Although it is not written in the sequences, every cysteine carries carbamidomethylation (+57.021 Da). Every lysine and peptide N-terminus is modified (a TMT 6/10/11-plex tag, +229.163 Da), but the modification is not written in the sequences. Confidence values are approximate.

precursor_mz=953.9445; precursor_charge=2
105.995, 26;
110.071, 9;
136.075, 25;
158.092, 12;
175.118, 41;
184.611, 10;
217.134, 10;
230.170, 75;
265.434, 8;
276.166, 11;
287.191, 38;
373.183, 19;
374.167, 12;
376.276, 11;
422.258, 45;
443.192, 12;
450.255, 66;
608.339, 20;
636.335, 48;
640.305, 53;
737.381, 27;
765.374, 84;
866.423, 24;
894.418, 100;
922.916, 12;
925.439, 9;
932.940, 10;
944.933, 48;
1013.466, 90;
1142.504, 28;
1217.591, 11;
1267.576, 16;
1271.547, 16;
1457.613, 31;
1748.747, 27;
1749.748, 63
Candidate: GYWEEPFESYNTR, 0.99
Modified residues: only the fixed ones | Mass error: +0.4 ppm | Backbone bonds with an ion: 8 of 12 | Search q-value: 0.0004 | Protein's organism: Gallus gallus | Neutral mass: 1905.874 Da
Annotation: 136.075 Imm-Y, 158.092 y1-NH3, 175.118 y1, 230.170 intact tag, 276.166 y2, 287.191 b1, 373.183 y3-NH3, 374.167 internal EPF, 422.258 a2, 450.255 b2, 608.339 a3, 636.335 b3, 640.305 y5, 737.381 a4, 765.374 b4, 866.423 a5, 894.418 b5, 944.933 precursor-H2O++, 1013.466 y8, 1142.504 y9, 1267.576 b8, 1271.547 y10, 1457.613 y11

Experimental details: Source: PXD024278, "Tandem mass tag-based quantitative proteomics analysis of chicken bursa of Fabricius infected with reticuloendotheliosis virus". Species of origin: Gallus gallus. Experimental condition: strain: specific-pathogen-free chicken; material: bursa of Fabricius; fraction: 5. The protease used was trypsin. Mass spectrometer: Q Exactive Plus. Fragmentation method: HCD.